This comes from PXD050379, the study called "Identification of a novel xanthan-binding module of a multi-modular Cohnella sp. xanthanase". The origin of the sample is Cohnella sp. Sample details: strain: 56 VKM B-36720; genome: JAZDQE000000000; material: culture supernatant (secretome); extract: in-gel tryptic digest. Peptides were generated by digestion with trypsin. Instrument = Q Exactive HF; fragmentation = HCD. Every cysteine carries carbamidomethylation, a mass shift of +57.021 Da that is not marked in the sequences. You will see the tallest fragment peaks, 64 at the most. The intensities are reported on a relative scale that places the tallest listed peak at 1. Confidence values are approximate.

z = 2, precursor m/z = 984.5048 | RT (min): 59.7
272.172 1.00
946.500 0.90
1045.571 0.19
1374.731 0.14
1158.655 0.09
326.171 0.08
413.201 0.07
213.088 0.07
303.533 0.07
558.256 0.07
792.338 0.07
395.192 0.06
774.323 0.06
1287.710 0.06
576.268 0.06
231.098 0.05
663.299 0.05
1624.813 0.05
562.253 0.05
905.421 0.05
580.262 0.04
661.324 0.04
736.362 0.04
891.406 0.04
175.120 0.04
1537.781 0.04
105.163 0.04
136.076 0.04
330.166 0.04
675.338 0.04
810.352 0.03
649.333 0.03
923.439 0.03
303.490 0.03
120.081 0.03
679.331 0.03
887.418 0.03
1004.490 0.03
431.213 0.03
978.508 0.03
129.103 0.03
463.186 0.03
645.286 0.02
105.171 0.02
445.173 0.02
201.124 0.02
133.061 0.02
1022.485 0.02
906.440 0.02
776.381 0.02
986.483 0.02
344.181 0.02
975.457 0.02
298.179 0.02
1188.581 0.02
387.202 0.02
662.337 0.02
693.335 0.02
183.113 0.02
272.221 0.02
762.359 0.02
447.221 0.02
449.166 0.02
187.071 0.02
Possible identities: not identified